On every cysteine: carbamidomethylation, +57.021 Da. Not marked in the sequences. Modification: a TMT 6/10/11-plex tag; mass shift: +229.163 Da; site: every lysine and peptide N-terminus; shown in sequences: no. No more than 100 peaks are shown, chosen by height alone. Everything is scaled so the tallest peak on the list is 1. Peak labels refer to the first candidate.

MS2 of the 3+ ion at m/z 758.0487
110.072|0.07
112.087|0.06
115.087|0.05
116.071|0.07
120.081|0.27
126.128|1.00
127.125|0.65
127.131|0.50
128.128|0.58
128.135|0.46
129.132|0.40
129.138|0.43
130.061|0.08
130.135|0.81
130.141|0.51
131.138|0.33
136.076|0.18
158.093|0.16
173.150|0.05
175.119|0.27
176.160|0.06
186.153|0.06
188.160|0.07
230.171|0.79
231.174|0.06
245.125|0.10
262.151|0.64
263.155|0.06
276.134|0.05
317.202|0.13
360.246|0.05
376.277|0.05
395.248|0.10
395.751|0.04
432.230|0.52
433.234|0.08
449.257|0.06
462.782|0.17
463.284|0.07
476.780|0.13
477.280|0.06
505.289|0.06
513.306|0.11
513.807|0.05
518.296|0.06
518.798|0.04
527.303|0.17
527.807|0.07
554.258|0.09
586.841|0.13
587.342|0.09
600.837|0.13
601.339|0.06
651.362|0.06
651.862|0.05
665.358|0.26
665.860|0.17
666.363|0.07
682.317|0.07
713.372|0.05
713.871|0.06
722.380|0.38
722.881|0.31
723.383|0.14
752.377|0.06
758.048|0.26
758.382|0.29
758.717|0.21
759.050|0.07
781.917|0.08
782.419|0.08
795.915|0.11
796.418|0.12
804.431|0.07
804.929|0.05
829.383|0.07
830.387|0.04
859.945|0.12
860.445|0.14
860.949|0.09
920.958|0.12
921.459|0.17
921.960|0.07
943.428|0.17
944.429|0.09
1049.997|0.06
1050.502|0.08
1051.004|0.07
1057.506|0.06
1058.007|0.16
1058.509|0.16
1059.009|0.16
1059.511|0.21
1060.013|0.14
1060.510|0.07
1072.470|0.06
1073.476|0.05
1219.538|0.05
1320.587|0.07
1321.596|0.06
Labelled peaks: 175.119 is y1 +R, 262.151 is y2 +S, 554.258 is y4 +YE, 682.317 is y5 +Q, 829.383 is y6 +F, 943.428 is y7 +N, 1072.470 is y8 +E, 1219.538 is y9 +F, 1320.587 is y10 +T, 920.958 is y12 2+ +KY, 317.202 is b1 +S, 432.230 is b2 +D, 395.248 is b3 2+ +K, 476.780 is b4 2+ +Y, 527.303 is b5 2+ +T, 600.837 is b6 2+ +F, 665.358 is b7 2+ +E, 722.380 is b8 2+ +N, 795.915 is b9 2+ +F, 859.945 is b10 2+ +Q, 158.093 is y1-NH3, 245.125 is y2-NH3, 518.296 is b5-H2O 2+, 713.372 is b8-H2O 2+, 713.871 is b8-NH3 2+, 752.377 is precursor-NH3 3+, 758.048 is precursor 3+, 276.134 is FQ internal, 112.087 is immonium R-NH3, 120.081 is immonium F, 136.076 is immonium Y, 230.171 is intact tag, 126.128 is tag reporter, 127.125 is tag reporter, 127.131 is tag reporter, 128.128 is tag reporter, 128.135 is tag reporter, 129.132 is tag reporter, 129.138 is tag reporter, 130.135 is tag reporter, 130.141 is tag reporter, 131.138 is tag reporter, 231.174 is intact tag isotope, 263.155 is y2 isotope, 395.751 is b3 2+ isotope, 433.234 is b2 isotope, 477.280 is b4 2+ isotope, 518.798 is b5-H2O 2+ isotope, 527.807 is b5 2+ isotope, 601.339 is b6 2+ isotope, 665.860 is b7 2+ isotope, 666.363 is b7 2+ 2nd isotope, 722.881 is b8 2+ isotope, 723.383 is b8 2+ 2nd isotope, 758.382 is precursor 3+ isotope, 758.717 is precursor 3+ 2nd isotope, 759.050 is precursor 3+ 3rd isotope, 796.418 is b9 2+ isotope, 830.387 is y6 isotope, 860.445 is b10 2+ isotope, 860.949 is b10 2+ 2nd isotope, 921.459 is y12 2+ isotope, 921.960 is y12 2+ 2nd isotope, 944.429 is y7 isotope, 1073.476 is y8 isotope, 1321.596 is y10 isotope
Ranking: {"SDKYTFENFQYESR": 0.99}
PTMs: only the fixed ones; Formula: C97[13C]8H152N22[15N]2O32; Precursor error: +1.3 ppm; Explained intensity: 83%; Protein match: Myozenin-2 (Myoz2, Q9JJW5); Residues: 65-78

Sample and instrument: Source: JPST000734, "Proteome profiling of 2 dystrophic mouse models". Biological source: Mus musculus. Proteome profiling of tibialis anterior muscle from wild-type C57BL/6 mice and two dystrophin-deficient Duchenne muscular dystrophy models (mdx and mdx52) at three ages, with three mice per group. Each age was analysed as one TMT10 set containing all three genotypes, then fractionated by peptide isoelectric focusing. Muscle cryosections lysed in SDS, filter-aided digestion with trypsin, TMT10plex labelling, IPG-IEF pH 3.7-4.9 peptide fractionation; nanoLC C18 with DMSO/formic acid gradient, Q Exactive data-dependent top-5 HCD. Experimental condition: strain: C57BL/6 background; material: tibialis anterior muscle; health: mixed: healthy and Duchenne muscular dystrophy models; time: 16 weeks of age; multiplexed genotypes: wild type, mdx, mdx52 (3 mice each); fraction: IEF fraction 60. enzyme=trypsin. Spectra were recorded on Q Exactive using HCD fragmentation.